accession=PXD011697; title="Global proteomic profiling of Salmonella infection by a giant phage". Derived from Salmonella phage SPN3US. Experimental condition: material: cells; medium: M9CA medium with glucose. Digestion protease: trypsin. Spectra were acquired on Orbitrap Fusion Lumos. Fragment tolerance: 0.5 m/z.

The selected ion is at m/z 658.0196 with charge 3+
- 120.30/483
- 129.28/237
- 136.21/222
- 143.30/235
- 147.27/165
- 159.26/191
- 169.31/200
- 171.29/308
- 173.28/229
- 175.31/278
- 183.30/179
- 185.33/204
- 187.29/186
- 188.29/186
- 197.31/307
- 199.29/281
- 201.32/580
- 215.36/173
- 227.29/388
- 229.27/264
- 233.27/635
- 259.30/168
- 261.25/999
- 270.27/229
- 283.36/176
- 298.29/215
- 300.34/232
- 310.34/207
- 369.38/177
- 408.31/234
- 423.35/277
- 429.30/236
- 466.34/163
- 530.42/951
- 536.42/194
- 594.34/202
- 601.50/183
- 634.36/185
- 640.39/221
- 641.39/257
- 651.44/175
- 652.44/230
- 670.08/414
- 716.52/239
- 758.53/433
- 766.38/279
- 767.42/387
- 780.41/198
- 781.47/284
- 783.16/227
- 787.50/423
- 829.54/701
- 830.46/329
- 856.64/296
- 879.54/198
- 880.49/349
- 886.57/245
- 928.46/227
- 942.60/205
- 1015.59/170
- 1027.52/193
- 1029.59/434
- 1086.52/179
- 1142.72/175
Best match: MEFPEPVISIAVEPK(+57.02)TK, favoured, 70%
Measured neutral mass: 1971.037 Da
Assigned peaks: b2 (261.25), y4 (530.42), y7 (829.54), a2 (233.27), imm. F (120.30), y9 (1029.59), y6 (758.53), y12++ (670.08), y15++ (856.64), y5-H2O (641.39), b3 (408.31), p-H2O+++ (652.44), y14++ (783.16), y8 (942.60), b5 (634.36), y10 (1142.72), y1 (147.27)